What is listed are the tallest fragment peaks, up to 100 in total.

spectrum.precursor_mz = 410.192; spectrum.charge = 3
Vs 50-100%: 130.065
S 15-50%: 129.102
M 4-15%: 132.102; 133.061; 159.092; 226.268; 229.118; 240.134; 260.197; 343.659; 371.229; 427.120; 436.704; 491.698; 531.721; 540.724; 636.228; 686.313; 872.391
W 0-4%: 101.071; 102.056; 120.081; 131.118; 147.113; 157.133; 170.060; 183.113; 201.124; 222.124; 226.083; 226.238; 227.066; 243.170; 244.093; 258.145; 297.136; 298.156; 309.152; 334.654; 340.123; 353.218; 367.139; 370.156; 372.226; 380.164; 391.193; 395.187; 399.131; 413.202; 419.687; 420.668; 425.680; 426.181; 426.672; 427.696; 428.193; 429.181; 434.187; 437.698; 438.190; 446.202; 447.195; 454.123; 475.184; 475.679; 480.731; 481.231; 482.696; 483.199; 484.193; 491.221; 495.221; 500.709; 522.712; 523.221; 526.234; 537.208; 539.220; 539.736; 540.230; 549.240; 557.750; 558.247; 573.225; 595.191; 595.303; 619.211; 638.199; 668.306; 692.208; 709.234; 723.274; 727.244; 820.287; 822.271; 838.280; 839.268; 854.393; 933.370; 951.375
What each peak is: {"y1": 132.102, "y2": 260.197, "y3": 413.202, "y4": 573.225, "y5": 686.313, "y5^2": 343.659, "y6": 872.391, "y6^2": 436.704, "y8^2": 558.247, "b2": 229.118, "b8^2": 549.240, "y2-NH3": 243.170, "y3-H2O": 395.187, "y5-H2O": 668.306, "y5-H2O^2": 334.654, "y6-H2O": 854.393, "y6-H2O^2": 427.696, "y6-NH3^2": 428.193, "b4-NH3": 526.234, "b7-H2O": 951.375, "b8-H2O^2": 540.230, "b8-NH3^2": 540.724, "a2": 201.124, "int. LC[+57.0215]E[+23.9581]": 427.120, "imm Q": 101.071, "imm W": 159.092}
Proposed peptide: LDQWLC[+57.0215]EKL with an aluminium ion in place of three protons (+23.958 Da); the site is not settled
ID confidence: 90%
Close rivals: none in contention
Protein: Alpha-lactalbumin (LALBA, P00711) | Residues: 134-142 | Measured neutral mass: 1227.554 Da

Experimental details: The sample material stems from Homo sapiens. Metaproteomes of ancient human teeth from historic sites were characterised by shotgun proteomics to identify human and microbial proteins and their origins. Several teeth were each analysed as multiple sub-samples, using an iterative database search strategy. Sample details: material: ancient tooth. Proteolytic enzyme: trypsin. Run on Orbitrap Exploris 480.